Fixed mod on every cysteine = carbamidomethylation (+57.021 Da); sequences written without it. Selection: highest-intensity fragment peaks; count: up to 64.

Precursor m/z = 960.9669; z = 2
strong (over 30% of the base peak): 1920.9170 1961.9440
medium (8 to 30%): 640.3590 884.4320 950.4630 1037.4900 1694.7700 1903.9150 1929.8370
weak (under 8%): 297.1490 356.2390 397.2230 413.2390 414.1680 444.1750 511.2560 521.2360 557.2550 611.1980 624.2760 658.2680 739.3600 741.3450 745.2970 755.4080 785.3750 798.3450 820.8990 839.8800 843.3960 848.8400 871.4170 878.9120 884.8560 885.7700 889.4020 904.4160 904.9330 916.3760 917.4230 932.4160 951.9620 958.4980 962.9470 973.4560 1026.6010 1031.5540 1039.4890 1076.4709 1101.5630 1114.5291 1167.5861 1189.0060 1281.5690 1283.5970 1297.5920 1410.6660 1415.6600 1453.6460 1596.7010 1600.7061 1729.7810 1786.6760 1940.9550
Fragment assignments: 511.2560 y4; 739.3600 y6 +DL; 950.4630 y8 +PN; 1037.4900 y9 +S; 1281.5690 y11 +DE; 798.3450 y14^2 +DAQ; 1694.7700 y15 +V; 904.4160 y16^2 +L; 640.3590 b6; 755.4080 b7 +D; 884.4320 b8 +E; 1297.5920 b12; 1410.6660 b13 +L; 951.9620 precursor-H2O^2; 1920.9170 precursor; 444.1750 int(AQDE)
Peptide call: ILVDAQDESPNDLNSYK - 0.99
PTMs: none | Molecular formula: C82H129N21O32 | Calculated mass: 1919.9113 Da | Precursor mass error: +4.2 ppm | Bonds covered: 10 of 16 | Protein: SusC-like TonB-dependent receptor (Fjoh_3127, A5FF77) | Location: 903-919 | Specificity: one end was not made by the enzyme

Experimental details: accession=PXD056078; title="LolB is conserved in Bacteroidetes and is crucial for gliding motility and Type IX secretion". Sampled organism(s): Flavobacterium johnsoniae. The proteins underwent trypsin digestion. Mass spectrometer used: timsTOF Pro.